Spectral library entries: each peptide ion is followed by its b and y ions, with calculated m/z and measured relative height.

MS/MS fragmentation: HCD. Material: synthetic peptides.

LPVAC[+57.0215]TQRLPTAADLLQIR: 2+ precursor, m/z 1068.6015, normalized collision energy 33
• 175.119|32 [y1]
• 211.144|8 [b2]
• 288.203|7 [y2]
• 310.213|6 [b3]
• 381.250|7 [b4]
• 416.262|3 [y3]
• 541.280|4 [b5]
• 642.430|100 [y5]
• 683.912|2 [y12²⁺]
• 747.890|24 [b14²⁺]
• 757.457|3 [y6]
• 798.465|2 [y14²⁺]
• 804.432|10 [b15²⁺]
• 860.974|3 [b16²⁺]
• 899.531|4 [y8]
• 925.004|3 [b17²⁺]
• 926.488|11 [b8]
• 981.546|2 [b18²⁺]
• 1039.572|13 [b9]
• 1097.631|37 [y10]
• 1210.715|13 [y11]
• 1494.773|52 [b14]

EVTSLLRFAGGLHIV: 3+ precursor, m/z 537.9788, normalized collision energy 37
• 118.086|6 [y1]
• 229.118|49 [b2]
• 231.170|45 [y2]
• 368.229|46 [y3]
• 485.285|8 [y9²⁺]
• 541.827|45 [y10²⁺]
• 595.356|26 [y6]
• 598.369|29 [y11²⁺]
• 641.885|35 [y12²⁺]
• 643.366|7 [b6]
• 666.393|9 [y7]
• 692.409|30 [y13²⁺]
• 1017.573|100 [b9]

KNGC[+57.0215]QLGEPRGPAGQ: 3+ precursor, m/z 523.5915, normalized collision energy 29
• 147.076|100 [y1]
• 204.098|29 [y2]
• 294.632|4 [b5²⁺]
• 341.685|10 [y7²⁺]
• 351.174|4 [b6²⁺]
• 444.206|4 [b8²⁺]
• 570.783|5 [b10²⁺]
• 585.310|4 [y6]
• 588.256|18 [b5]
• 599.293|5 [b11²⁺]
• 647.820|7 [b12²⁺]
• 682.363|51 [y7]
• 683.338|53 [b13²⁺]
• 701.340|10 [b6]
• 711.849|54 [b14²⁺]
• 758.361|10 [b7]
• 811.406|7 [y8]
• 868.427|17 [y9]
• 887.404|4 [b8]

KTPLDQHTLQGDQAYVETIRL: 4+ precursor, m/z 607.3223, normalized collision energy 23
• 132.102|14 [y1]
• 288.203|5 [y2]
• 365.727|7 [y6²⁺]
• 401.287|7 [y3]
• 445.561|4 [b12³⁺]
• 447.258|9 [y7²⁺]
• 488.248|7 [b13³⁺]
• 502.335|23 [y4]
• 511.927|18 [b14³⁺]
• 555.314|3 [b5]
• 566.281|5 [b15³⁺]
• 581.814|4 [b10²⁺]
• 599.304|9 [b16³⁺]
• 631.377|64 [y5]
• 667.839|12 [b12²⁺]
• 730.446|41 [y6]
• 731.868|37 [b13²⁺]
• 765.729|6 [b20³⁺]
• 766.729|4 [y20³⁺]
• 767.386|100 [b14²⁺]
• 848.918|47 [b15²⁺]
• 893.509|16 [y7]
• 898.452|8 [b16²⁺]
• 964.546|5 [y8]
• 1034.563|19 [b9]

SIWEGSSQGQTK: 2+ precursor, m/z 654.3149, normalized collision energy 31
• 147.113|11 [y1]
• 201.123|16 [b2]
• 248.160|9 [y2]
• 387.203|10 [b3]
• 433.241|19 [y4]
• 516.245|8 [b4]
• 554.257|19 [y10²⁺]
• 561.299|8 [y5]
• 648.331|19 [y6]
• 735.363|17 [y7]
• 792.385|100 [y8]
• 921.427|53 [y9]
• 1107.506|38 [y10]

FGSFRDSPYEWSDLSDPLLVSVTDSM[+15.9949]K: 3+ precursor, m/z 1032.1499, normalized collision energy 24
• 147.113|4 [y1]
• 381.180|11 [y3]
• 496.207|11 [y4]
• 593.762|11 [b10²⁺]
• 597.255|34 [y5]
• 603.326|55 [y11²⁺]
• 660.839|8 [y12²⁺]
• 686.801|15 [b11²⁺]
• 696.323|16 [y6]
• 730.318|12 [b12²⁺]
• 783.355|100 [y7]
• 787.831|60 [b13²⁺]
• 797.358|16 [b7]
• 818.411|11 [y15²⁺]
• 844.373|29 [b14²⁺]
• 882.424|69 [y8]
• 887.889|18 [b15²⁺]
• 945.402|49 [b16²⁺]
• 995.508|29 [y9]
• 1050.471|14 [b18²⁺]
• 1057.474|15 [b9]
• 1107.013|25 [b19²⁺]
• 1156.547|17 [b20²⁺]
• 1186.516|32 [b10]
• 1205.645|72 [y11]
• 1320.672|25 [y12]
• 1372.596|13 [b11]
• 1407.704|38 [y13]
• 1459.628|7 [b12]
• 1574.655|9 [b13]
• 1889.798|11 [b16]

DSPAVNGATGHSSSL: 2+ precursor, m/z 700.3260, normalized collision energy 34
• 110.071|25 [imm(H)]
• 132.102|15 [y1]
• 203.066|15 [b2]
• 219.134|20 [y2]
• 300.119|26 [b3]
• 371.156|100 [b4]
• 393.198|5 [y4]
• 470.225|13 [b5]
• 530.257|36 [y5]
• 587.278|34 [y6]
• 599.297|40 [y13²⁺]
• 688.326|35 [y7]
• 759.363|15 [y8]
• 816.385|45 [y9]
• 930.428|88 [y10]
• 1100.533|20 [y12]
• 1197.586|9 [y13]

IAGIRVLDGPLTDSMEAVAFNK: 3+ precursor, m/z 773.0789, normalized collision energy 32
• 147.113|21 [y1]
• 185.128|20 [b2]
• 242.150|13 [b3]
• 261.156|48 [y2]
• 408.224|41 [y3]
• 448.272|9 [b9²⁺]
• 479.261|60 [y4]
• 496.798|17 [b10²⁺]
• 511.335|4 [b5]
• 578.330|30 [y5]
• 603.864|9 [b12²⁺]
• 610.404|9 [b6]
• 649.367|38 [y6]
• 661.377|6 [b13²⁺]
• 704.893|8 [b14²⁺]
• 723.488|19 [b7]
• 778.409|56 [y7]
• 834.935|5 [b16²⁺]
• 838.515|43 [b8]
• 895.536|100 [b9]
• 909.450|25 [y8]
• 992.589|8 [b10]
• 996.482|24 [y9]
• 1067.054|7 [y20²⁺]
• 1102.573|8 [y21²⁺]
• 1105.673|34 [b11]
• 1111.509|24 [y10]
• 1206.720|9 [b12]
• 1212.557|23 [y11]
• 1408.779|5 [b14]

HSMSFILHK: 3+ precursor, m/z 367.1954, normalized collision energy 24
• 142.589|1 [y2²⁺]
• 147.113|10 [y1]
• 178.573|1 [b3²⁺]
• 199.132|8 [y3²⁺]
• 222.089|1 [b4²⁺]
• 225.098|25 [b2]
• 255.674|14 [y4²⁺]
• 284.172|59 [y2]
• 295.623|1 [b5²⁺]
• 329.208|5 [y5²⁺]
• 356.139|21 [b3]
• 372.724|2 [y6²⁺]
• 397.256|100 [y3]
• 408.707|1 [b7²⁺]
• 438.244|1 [y7²⁺]
• 443.171|73 [b4]
• 477.237|3 [b8²⁺]
• 481.760|4 [y8²⁺]
• 510.340|52 [y4]
• 590.239|63 [b5]
• 657.408|10 [y5]
• 703.323|10 [b6]
• 744.440|8 [y6]
• 816.407|3 [b7]

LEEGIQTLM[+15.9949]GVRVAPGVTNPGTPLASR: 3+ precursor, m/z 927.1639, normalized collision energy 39
• 175.119|76 [y1]
• 243.134|95 [b2]
• 262.151|9 [y2]
• 272.166|8 [y5²⁺]
• 333.188|14 [y3]
• 429.198|29 [b4]
• 446.272|8 [y4]
• 543.325|70 [y5]
• 644.373|12 [y6]
• 672.353|7 [b12²⁺]
• 701.394|26 [y7]
• 798.447|100 [y8]
• 846.481|12 [y17²⁺]
• 874.992|12 [y18²⁺]
• 912.490|28 [y9]
• 1013.537|17 [y10]
• 1169.627|8 [y12]
• 1266.680|38 [y13]

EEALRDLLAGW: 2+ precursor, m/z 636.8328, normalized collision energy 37
• 205.097|97 [y1]
• 259.092|9 [b2]
• 262.119|100 [y2]
• 330.130|6 [b3]
• 333.156|6 [y3]
• 357.674|1 [b6²⁺]
• 443.214|1 [b4]
• 446.240|1 [y4]
• 599.315|8 [b5]
• 714.342|38 [b6]
• 827.426|41 [b7]
• 830.452|8 [y7]
• 940.510|53 [b8]
• 943.536|8 [y8]
• 1011.547|44 [b9]
• 1014.573|21 [y9]
• 1068.568|42 [b10]
• 1143.616|2 [y10]